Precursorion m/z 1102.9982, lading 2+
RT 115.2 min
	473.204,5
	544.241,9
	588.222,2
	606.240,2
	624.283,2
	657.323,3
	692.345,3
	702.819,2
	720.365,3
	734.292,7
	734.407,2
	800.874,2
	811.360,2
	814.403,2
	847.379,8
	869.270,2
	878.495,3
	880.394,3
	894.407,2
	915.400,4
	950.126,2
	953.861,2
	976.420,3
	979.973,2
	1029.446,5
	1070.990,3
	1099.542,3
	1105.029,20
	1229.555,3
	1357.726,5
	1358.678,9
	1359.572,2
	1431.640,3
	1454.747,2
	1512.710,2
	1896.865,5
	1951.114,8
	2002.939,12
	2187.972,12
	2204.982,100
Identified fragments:
- 473.204: y3 +YM[+31.9898]K
- 544.241: y4 +A
- 657.323: y5 +L
- 915.400: y7 +EE
- 1029.446: y8 +N
- 1229.555: y10 +SL
- 606.240: b5
- 734.292: b6 +Q
- 847.379: b7 +I
- 976.420: b8 +E
- 588.222: b5-H2O
- 1070.990: p-CH4SO++
- 2204.982: p
Best candidate: TDLEM[+15.9949]QIESLNEELAYM[+31.9898]K, 85% / anything else, 15%
Mods: oxidation on M5 and dioxidation on M17
Mass error: -2.1 ppm
Cleavages seen: 9 of 17
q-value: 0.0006
Order not fixed by the main ion series: T1-M5, S9-L10, Y16-K18

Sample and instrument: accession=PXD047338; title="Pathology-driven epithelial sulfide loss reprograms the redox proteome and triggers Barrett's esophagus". Origin (species): Homo sapiens. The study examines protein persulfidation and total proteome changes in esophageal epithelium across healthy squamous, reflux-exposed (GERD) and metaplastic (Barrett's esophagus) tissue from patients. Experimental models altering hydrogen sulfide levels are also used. Conditions of this sample: material: esophageal biopsy. Digestion enzyme: trypsin. Run on timsTOF Pro 2.